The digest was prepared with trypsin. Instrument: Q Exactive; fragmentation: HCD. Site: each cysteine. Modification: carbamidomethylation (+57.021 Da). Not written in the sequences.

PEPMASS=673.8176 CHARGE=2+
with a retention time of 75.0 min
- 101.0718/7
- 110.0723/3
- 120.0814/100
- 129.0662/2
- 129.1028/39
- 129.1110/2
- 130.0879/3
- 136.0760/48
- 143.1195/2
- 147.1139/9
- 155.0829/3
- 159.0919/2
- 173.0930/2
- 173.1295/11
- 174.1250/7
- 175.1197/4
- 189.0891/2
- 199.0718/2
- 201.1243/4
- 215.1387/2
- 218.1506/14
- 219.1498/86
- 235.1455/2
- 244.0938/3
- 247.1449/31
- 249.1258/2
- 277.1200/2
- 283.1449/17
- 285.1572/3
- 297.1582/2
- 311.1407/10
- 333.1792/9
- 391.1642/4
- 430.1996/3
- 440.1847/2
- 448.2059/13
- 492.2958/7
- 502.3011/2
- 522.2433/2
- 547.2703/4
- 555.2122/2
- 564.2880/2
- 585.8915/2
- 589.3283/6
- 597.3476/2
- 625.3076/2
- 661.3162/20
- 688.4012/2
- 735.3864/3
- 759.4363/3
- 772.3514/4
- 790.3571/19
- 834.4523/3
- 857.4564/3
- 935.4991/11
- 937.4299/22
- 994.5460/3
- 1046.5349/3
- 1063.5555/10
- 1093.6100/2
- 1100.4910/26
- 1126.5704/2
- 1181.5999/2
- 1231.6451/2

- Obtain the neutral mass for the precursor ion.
  1345.621 Da = 2 × (m/z − 1.00728).

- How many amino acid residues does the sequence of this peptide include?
  11 residues.

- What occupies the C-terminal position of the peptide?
  K, lysine.

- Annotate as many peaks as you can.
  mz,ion
147.1139,y1 +K
218.1506,y2 +A
333.1792,y3 +D
448.2059,y4 +D
547.2703,y5 +V
661.3162,y6 +N
790.3571,y7 +E
937.4299,y8 +F
1100.4910,y9 +Y
247.1449,b2 +FV
129.1028,y1-H2O
130.0879,y1-NH3
201.1243,y2-NH3
430.1996,y4-H2O
772.3514,y7-H2O
219.1498,a2
244.0938,internal EN
249.1258,internal FE-CO
277.1200,internal FE
283.1449,internal YF-CO
311.1407,internal YF
391.1642,internal FEN
440.1847,internal YFE
120.0814,imm. F
136.0760,imm. Y

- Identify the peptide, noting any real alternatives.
  1. FVYFENVDDAK, 99%

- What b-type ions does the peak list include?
  b2.

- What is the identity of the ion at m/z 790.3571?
  For m/z 790.3571, the assignment is y7: the last 7 residues (ENVDDAK), charge 1+.

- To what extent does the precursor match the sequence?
  The deviation from the calculated m/z of 673.8168 is +1.2 ppm.